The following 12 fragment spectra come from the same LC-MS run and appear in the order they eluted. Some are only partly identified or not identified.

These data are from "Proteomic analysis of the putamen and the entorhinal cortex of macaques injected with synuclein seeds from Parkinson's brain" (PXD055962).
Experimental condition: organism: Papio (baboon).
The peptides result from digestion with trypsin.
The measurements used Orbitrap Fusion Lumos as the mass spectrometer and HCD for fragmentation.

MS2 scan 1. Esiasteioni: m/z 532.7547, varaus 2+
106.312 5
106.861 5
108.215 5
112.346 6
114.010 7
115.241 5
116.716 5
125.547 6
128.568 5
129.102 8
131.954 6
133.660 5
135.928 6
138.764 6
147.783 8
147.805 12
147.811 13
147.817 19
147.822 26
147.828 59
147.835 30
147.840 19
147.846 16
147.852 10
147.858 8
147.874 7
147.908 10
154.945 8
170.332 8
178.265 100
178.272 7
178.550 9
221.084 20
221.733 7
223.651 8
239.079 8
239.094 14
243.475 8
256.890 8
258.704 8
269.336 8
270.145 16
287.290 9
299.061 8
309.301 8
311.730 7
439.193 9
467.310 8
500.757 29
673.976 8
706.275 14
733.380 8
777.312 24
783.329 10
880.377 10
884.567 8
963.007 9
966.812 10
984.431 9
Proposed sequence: KM[+15.9949]ADEDALR
Probability correct: 0.90
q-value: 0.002; Residues whose order the peaks leave open: K1-D6, L8-R9
Assigned peaks:
- 500.76: p-CH4SO(2+)
- 706.28: b6
- 777.31: b7

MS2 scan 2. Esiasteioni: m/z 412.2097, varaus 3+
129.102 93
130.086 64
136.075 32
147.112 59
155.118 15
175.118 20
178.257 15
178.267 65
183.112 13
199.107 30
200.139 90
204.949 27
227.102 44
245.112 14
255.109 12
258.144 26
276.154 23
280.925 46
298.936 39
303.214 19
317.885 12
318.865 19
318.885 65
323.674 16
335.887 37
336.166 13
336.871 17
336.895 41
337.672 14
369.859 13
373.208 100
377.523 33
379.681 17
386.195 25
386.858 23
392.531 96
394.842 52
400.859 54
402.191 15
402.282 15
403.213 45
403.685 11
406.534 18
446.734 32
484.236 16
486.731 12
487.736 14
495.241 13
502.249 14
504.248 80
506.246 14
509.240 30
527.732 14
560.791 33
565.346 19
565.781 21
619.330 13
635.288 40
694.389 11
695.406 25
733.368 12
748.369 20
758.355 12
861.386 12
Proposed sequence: NLDRPHEPEK
Probability correct: 0.99
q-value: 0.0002; Residues whose order the peaks leave open: R4-H6
Assigned peaks:
- 129.10: y1-H2O
- 130.09: y1-NH3
- 147.11: y1
- 200.14: a2
- 258.14: y2-H2O
- 276.15: y2
- 373.21: y3
- 406.53: p-NH3(3+)
- 446.73: y7(2+)
- 484.24: y4-H2O
- 495.24: y8-H2O(2+)
- 502.25: y4
- 504.25: y8(2+)
- 506.25: int DRPH
- 560.79: y9(2+)
- 733.37: b6

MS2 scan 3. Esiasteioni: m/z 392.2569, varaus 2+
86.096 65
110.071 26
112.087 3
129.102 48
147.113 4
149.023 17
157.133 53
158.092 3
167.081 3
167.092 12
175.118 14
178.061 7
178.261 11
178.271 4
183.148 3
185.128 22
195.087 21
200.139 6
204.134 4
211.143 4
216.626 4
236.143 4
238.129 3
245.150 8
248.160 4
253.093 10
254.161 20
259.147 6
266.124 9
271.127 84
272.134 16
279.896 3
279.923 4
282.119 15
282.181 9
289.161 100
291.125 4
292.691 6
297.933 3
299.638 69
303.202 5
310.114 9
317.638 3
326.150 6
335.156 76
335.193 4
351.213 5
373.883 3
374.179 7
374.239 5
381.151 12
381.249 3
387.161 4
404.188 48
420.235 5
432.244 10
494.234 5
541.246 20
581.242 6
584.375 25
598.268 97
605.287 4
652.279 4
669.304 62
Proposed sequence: AKPLAVGK
Probability correct: 0.90
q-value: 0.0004; Residues whose order the peaks leave open: A1-K2, P3-L4
Assigned peaks:
- 86.10: imm(L/I)
- 129.10: y1-H2O
- 147.11: y1
- 200.14: b2
- 204.13: y2
- 282.18: b6-NH3(2+)
- 292.69: y6(2+)
- 303.20: y3
- 374.24: y4
- 584.38: y6

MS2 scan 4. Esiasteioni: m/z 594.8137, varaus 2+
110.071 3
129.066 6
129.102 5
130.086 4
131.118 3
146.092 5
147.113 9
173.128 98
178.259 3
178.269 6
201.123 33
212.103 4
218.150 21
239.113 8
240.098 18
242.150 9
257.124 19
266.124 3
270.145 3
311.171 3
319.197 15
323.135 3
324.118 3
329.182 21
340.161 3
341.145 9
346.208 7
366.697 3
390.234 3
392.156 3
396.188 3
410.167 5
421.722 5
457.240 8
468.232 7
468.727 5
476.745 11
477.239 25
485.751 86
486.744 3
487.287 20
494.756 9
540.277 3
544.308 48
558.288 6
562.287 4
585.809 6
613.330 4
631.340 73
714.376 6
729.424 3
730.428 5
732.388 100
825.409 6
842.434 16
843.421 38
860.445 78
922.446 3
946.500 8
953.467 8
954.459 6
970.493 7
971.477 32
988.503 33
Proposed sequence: SLQQTSGPATAK
Probability correct: 0.99
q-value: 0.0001; Residues whose order the peaks leave open: S1-L2
Assigned peaks:
- 129.10: y1-H2O
- 130.09: y1-NH3
- 147.11: y1
- 173.13: a2
- 201.12: b2
- 218.15: y2
- 242.15: int LQ
- 257.12: int QQ
- 270.15: int PAT
- 311.17: b3-H2O
- 319.20: y3
- 329.18: b3
- 366.70: y8(2+)
- 390.23: y4
- 421.72: y9-H2O(2+)
- 457.24: b4
- 485.75: y10-H2O(2+)
- 487.29: y5
- 494.76: y10(2+)
- 540.28: b5-H2O
- 544.31: y6
- 558.29: b5
- 585.81: p-H2O(2+)
- 613.33: y7-H2O
- 631.34: y7
- 714.38: y8-H2O
- 732.39: y8
- 842.43: y9-H2O
- 843.42: y9-NH3
- 860.45: y9
- 953.47: b10-H2O
- 954.46: b10-NH3
- 970.49: y10-H2O
- 971.48: b10
- 988.50: y10

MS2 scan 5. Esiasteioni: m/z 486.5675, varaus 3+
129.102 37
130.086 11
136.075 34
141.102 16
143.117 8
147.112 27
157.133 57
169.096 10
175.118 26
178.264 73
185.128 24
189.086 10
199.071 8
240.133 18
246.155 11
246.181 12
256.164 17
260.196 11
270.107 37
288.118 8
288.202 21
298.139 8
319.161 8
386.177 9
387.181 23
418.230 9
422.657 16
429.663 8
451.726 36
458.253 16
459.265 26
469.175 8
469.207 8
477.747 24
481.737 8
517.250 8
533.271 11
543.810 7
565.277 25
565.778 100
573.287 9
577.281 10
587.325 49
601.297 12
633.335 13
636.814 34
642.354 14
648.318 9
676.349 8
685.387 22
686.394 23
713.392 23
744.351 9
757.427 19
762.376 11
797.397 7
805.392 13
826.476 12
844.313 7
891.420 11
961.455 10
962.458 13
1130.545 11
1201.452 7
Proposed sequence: KYSPGYNTEVGDK
Probability correct: 0.90
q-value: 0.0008; Residues whose order the peaks leave open: K1-G5, Y6-N7, T8-E9, G11-D12
Assigned peaks:
- 129.10: y1-H2O
- 130.09: y1-NH3
- 136.08: imm(Y)
- 147.11: y1
- 319.16: y3
- 418.23: y4
- 533.27: b5
- 648.32: y6
- 744.35: y7-H2O

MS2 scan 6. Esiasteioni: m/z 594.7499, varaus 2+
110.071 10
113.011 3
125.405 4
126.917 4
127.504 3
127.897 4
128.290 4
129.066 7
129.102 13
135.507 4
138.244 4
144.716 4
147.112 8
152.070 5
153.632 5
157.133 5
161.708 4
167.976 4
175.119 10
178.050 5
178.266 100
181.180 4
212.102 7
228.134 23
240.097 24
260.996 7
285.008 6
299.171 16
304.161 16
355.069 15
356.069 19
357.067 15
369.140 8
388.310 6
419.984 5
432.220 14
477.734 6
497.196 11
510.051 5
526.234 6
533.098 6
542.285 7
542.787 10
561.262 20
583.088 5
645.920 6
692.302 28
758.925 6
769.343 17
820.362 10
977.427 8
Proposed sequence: [-17.0265]-QQEQMEQER
Probability correct: 0.99
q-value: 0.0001; Residues whose order the peaks leave open: Q1-Q2
Assigned peaks:
- 175.12: y1
- 212.10: a2
- 240.10: b2
- 304.16: y2
- 369.14: b3
- 432.22: y3
- 497.20: b4
- 561.26: y4
- 692.30: y5
- 820.36: y6

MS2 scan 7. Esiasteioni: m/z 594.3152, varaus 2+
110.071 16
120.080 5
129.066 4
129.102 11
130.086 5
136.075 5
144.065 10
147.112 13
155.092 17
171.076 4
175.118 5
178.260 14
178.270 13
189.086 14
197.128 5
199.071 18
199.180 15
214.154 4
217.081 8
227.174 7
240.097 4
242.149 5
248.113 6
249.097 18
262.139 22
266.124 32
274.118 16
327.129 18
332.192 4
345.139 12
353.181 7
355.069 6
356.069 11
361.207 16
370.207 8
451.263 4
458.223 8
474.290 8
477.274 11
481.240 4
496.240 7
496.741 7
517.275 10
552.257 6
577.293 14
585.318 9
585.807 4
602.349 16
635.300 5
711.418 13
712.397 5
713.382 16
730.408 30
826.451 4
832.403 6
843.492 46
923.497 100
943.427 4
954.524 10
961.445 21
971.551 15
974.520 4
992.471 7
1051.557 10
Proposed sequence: DTQLQQIVDK
Probability correct: 0.99
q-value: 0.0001; Residues whose order the peaks leave open: D1-T2
Assigned peaks:
- 129.10: y1-H2O
- 130.09: y1-NH3
- 147.11: y1
- 189.09: a2
- 199.07: b2-H2O
- 217.08: b2
- 262.14: y2
- 327.13: b3-H2O
- 345.14: b3
- 361.21: y3
- 370.21: int QLQ
- 458.22: b4
- 474.29: y4
- 477.27: y8-H2O(2+)
- 585.81: p-NH3(2+)
- 602.35: y5
- 712.40: y6-H2O
- 713.38: y6-NH3
- 730.41: y6
- 843.49: y7
- 954.52: y8-NH3
- 971.55: y8

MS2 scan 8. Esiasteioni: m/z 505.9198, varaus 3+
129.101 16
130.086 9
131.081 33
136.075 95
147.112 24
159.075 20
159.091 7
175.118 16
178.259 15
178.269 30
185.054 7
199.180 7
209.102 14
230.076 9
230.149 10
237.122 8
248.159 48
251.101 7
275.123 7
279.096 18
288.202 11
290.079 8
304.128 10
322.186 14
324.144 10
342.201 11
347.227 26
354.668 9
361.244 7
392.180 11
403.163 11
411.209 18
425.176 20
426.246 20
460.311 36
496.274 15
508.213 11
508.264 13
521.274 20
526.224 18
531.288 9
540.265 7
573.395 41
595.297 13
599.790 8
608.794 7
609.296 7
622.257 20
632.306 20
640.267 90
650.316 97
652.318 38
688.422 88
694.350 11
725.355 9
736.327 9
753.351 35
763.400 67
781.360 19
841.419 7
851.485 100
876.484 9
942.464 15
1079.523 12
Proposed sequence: HATDTNLIEC[+57.0215]LTK
Probability correct: 0.99
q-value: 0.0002; Residues whose order the peaks leave open: H1-A2, T3-D4
Assigned peaks:
- 129.10: y1-H2O
- 130.09: y1-NH3
- 147.11: y1
- 209.10: b2
- 230.15: y2-H2O
- 248.16: y2
- 361.24: y3
- 403.16: int IEC[+57.0215]
- 425.18: b4
- 508.21: b5-H2O
- 521.27: y4
- 526.22: b5
- 595.30: y10-NH3(2+)
- 622.26: b6-H2O
- 632.31: y5-H2O
- 640.27: b6
- 650.32: y5
- 725.36: a7
- 736.33: b7-NH3
- 753.35: b7
- 763.40: y6
- 876.48: y7
Likely co-fragmented peptide: GTYDILVTK, 2+, precursor 505.28. Ions: b2 159.08, y3 347.23, y4 460.31, y5 573.40, y6 688.42, y7 851.49

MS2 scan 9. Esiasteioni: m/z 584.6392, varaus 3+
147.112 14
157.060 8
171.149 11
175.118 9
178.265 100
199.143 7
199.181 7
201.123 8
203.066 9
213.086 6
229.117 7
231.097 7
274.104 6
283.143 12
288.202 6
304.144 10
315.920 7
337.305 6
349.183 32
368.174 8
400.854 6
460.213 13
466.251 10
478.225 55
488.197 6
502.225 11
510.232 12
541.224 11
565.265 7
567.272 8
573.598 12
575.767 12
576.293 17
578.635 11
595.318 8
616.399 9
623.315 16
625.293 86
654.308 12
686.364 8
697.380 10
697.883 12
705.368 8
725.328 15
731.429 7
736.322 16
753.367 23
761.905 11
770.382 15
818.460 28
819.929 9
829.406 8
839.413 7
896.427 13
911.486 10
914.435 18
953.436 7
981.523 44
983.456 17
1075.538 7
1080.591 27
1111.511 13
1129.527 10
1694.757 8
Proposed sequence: AGTEEAIVYSDIDLKK
Probability correct: 0.99
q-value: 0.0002; Residues whose order the peaks leave open: A1-T3, A6-I7, I12-K15
Assigned peaks:
- 147.11: y1
- 488.20: b5
- 541.22: b6-H2O
- 578.64: p-H2O(3+)
- 616.40: y5
- 654.31: b7-H2O
- 697.38: y12(2+)
- 697.88: y12(2+) isotope
- 731.43: y6
- 761.91: y13(2+)
- 818.46: y7
- 981.52: y8
- 1080.59: y9
Likely co-fragmented peptide: SDAVHLFSGSQFESSR, 3+, precursor 585.28. Ions: y1 175.12, b2 203.07, b3 274.10, y3 349.18, y4 478.23, b5 510.23, b6 623.32, y5 625.29, b7 770.38, b9 914.44, b11 1129.53

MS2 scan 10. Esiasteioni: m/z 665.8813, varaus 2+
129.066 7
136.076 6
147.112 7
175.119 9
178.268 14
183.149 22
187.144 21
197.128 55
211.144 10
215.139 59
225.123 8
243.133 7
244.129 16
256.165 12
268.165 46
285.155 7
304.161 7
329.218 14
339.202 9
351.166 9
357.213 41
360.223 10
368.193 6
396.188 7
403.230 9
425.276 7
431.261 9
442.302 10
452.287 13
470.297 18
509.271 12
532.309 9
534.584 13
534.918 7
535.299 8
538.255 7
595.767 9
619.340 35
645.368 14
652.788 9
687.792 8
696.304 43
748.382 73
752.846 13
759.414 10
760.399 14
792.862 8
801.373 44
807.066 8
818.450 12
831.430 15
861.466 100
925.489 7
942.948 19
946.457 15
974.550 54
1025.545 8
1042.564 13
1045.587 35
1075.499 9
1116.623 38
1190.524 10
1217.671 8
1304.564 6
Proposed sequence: LTAALLESTANVK
Probability correct: 0.99
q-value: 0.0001; Residues whose order the peaks leave open: N11-V12
Assigned peaks:
- 147.11: y1
- 187.14: a2
- 197.13: b2-H2O
- 215.14: b2
- 225.12: int LE-H2O
- 243.13: int LE
- 244.13: int TAA
- 256.17: int AAL
- 268.17: b3-H2O
- 285.16: int ANV
- 329.22: a4
- 339.20: b4-H2O
- 357.21: b4
- 360.22: y3
- 431.26: y4
- 442.30: a5
- 452.29: b5-H2O
- 470.30: b5
- 532.31: y5
- 619.34: y6
- 748.38: y7
- 861.47: y8
- 974.55: y9
- 1045.59: y10
- 1116.62: y11
- 1217.67: y12

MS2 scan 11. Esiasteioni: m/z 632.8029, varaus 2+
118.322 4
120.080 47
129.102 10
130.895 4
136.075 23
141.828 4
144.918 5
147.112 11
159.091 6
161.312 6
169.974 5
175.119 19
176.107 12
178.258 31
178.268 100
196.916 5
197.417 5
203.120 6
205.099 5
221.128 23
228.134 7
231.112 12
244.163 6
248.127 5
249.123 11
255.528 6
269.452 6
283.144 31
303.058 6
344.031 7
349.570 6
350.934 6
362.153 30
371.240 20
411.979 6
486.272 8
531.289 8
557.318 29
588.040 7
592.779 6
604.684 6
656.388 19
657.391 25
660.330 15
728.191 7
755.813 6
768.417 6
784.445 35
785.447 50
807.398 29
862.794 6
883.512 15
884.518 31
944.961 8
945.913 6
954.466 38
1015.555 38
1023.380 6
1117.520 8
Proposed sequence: FYFFEDQLR
Probability correct: 0.99
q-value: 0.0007; Residues whose order the peaks leave open: D6-L8
Assigned peaks:
- 120.08: imm(F)
- 136.08: imm(Y)
- 175.12: y1
- 283.14: a2
- 531.29: y4
- 660.33: y5
- 807.40: y6
- 954.47: y7
- 1117.52: y8
Likely co-fragmented peptide: FTMVQVWPVR, 2+, precursor 631.84. Ions: b2 249.12, y3 371.24, y4 557.32, y5 656.39, y6 784.45, y7 883.51

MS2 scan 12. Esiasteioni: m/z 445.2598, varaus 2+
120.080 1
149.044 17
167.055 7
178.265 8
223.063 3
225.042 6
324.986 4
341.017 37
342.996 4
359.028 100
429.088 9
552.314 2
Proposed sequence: [-17.0265]-QLLTYIR
Probability correct: 0.60
Assigned peaks:
- 552.31: y4